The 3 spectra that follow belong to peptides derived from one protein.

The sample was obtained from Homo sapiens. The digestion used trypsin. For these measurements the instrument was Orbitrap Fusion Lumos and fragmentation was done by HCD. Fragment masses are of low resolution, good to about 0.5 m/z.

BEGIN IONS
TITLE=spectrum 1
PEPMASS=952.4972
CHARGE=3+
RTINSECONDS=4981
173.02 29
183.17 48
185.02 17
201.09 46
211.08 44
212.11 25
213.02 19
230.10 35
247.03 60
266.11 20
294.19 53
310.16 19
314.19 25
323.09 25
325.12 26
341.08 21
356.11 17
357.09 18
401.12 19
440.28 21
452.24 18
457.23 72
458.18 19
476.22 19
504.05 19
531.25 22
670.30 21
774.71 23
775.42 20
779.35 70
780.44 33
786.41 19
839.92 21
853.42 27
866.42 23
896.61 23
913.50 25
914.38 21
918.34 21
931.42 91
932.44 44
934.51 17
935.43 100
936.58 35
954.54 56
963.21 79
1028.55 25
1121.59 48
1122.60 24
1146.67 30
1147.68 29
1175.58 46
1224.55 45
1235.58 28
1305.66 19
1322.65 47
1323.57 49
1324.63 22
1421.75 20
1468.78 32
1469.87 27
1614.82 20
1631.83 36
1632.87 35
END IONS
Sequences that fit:
- SLLSSAENEPPVPLVSNWRPPQPINN: 99%
Ions assigned: 935.43: y8 | 931.42: b9 | 963.21: y17++ | 457.23: y4 | 779.35: y7 | 247.03: y2 | 1323.57: y11 isotope | 183.17: b2-H2O | 1121.59: y9 | 1322.65: y11 | 201.09: b2 | 1224.55: b12 | 932.44: b9 isotope | 1631.83: y14 | 1632.87: y14 isotope | 936.58: y8 isotope | 780.44: y7 isotope | 173.02: a2 | 1235.58: y10 | 314.19: b3 | 1028.55: b10 | 1122.60: y9 isotope | 866.42: y15++ | 531.25: a6 | 670.30: b7-H2O | 1614.82: y14-NH3 | 1421.75: y12 | 1305.66: b24++ or y11-NH3 | 458.18: y4 isotope | 401.12: b4

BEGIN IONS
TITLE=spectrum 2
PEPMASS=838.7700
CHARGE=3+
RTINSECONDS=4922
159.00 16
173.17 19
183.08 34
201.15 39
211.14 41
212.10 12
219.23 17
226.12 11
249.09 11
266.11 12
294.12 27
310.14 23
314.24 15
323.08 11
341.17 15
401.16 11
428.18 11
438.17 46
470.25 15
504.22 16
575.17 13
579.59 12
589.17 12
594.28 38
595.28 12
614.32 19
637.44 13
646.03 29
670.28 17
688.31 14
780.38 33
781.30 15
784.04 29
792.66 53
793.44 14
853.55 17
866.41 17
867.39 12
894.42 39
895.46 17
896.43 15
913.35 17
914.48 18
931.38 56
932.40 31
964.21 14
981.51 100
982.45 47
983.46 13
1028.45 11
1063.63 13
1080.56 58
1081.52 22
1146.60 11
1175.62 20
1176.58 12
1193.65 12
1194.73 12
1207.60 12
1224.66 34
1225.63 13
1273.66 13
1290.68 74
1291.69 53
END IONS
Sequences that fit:
- SLLSSAENEPPVPLVSNWRPPQP: 99%
Ions assigned: 981.51: y8 | 1290.68: y11 | 1080.56: y9 | 931.38: b9 | 792.66: y14++ | 1291.69: y11 isotope | 982.45: y8 isotope | 438.17: y4 | 201.15: b2 | 894.42: y7 | 594.28: y5 | 183.08: b2-H2O | 1224.66: b12 | 780.38: y6 | 932.40: b9 isotope | 646.03: y11++ | 1081.52: y9 isotope | 1175.62: y10-H2O | 173.17: a2 | 914.48: y16++ or b9-NH3 | 895.46: y7 isotope | 670.28: b7-H2O | 159.00: immonium W | 341.17: y3 | 781.30: y6 isotope | 470.25: b5-H2O | 314.24: b3 | 688.31: b7 | 1225.63: b12 isotope | 1273.66: y11-NH3 | 1207.60: b12-NH3 | 1193.65: y10 | 595.28: y5 isotope | 226.12: y2-H2O | 1028.45: b10 | 401.16: b4

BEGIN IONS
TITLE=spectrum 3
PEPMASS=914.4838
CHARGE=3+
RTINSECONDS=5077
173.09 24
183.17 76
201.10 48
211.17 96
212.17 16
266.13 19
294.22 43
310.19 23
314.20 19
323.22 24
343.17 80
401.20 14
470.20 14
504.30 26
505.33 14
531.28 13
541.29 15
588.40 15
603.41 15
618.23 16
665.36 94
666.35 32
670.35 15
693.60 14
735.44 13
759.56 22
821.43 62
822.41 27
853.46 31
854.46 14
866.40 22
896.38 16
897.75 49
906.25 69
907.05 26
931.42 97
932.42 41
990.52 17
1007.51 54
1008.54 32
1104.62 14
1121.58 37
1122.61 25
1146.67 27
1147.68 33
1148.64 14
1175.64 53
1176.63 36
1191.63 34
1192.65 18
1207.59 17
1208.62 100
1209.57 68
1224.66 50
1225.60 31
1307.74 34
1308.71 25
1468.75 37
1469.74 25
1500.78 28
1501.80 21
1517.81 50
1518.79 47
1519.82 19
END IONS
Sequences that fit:
- SLLSSAENEPPVPLVSNWRPPQPIN: 99%
Ions assigned: 1208.62: y10 | 931.42: b9 | 665.36: y6 | 343.17: y3 | 906.25: y16++ | 1209.57: y10 isotope | 821.43: y7 | 1007.51: y8 | 1224.66: b12 | 1517.81: y13 | 201.10: b2 | 1518.79: y13 isotope | 932.42: b9 isotope | 1121.58: y9 | 1307.74: y11 | 666.35: y6 isotope | 1008.54: y8 isotope | 1225.60: b12 isotope | 1500.78: y13-NH3 | 822.41: y7 isotope | 504.30: y8++ | 1308.71: y11 isotope | 1122.61: y9 isotope | 173.09: a2 | 759.56: y13++ | 1501.80: y13-NH3 isotope | 314.20: b3 | 990.52: y8-NH3 | 1207.59: b12-NH3 | 670.35: b7-H2O | 541.29: b6-H2O | 401.20: b4 | 470.20: b5-H2O | 1104.62: y9-NH3 | 531.28: a6

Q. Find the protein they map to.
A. Carbonic anhydrase 3 (CA3, P07451).

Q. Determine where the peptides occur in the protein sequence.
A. SLLSSAENEPPVPLVSNWRPPQP (227-249), SLLSSAENEPPVPLVSNWRPPQPIN (227-251), SLLSSAENEPPVPLVSNWRPPQPINN (227-252).

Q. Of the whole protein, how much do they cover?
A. 10% (26 of 260 residues).